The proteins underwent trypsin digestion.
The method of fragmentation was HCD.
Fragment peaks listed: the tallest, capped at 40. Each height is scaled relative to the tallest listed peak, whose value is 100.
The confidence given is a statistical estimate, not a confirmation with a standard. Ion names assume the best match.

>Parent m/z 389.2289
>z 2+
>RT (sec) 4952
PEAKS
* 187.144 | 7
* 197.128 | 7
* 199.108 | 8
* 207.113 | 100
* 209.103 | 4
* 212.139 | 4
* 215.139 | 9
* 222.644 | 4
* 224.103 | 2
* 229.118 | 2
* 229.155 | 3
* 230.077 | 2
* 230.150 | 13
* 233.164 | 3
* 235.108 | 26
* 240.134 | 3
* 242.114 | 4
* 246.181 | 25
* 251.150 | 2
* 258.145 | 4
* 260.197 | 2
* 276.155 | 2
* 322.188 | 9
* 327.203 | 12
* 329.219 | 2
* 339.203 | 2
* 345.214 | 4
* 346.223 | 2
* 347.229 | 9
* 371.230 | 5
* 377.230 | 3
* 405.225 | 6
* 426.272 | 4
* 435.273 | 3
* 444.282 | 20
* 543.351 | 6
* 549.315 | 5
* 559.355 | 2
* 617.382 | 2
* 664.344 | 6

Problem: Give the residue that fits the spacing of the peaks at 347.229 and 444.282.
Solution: Delta = 97.053; match: proline (P) (residue mass 97.053).

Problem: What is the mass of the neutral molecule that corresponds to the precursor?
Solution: Take the m/z, subtract 1.00728, multiply what remains by 2, and you get 776.443 Da.

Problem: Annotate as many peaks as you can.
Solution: y2 (246.181), y3 (347.229), y4 (444.282), y4++ (222.644), y5 (543.351), b2 (235.108), y2-NH3 (229.155), y3-H2O (329.219), y4-H2O (426.272), a2 (207.113), VP internal (197.128), PT internal (199.108), TK-H2O internal (212.139), TK internal (230.150), PTK internal (327.203)

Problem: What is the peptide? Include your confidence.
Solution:
1) SFVPTKV (fairly confident, 95%)

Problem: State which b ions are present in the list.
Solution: b2.

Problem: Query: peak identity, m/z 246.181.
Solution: m/z 246.181 is identified as y2, representing the last 2 residues (KV), charge 1+.

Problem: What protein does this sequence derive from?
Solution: Probable pyruvoyl-dependent arginine decarboxylase (pdaD, Q8KEX0), residues 2 to 8.

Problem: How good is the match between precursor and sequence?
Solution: m/z (calc) = 389.2289; error = 0.0 ppm.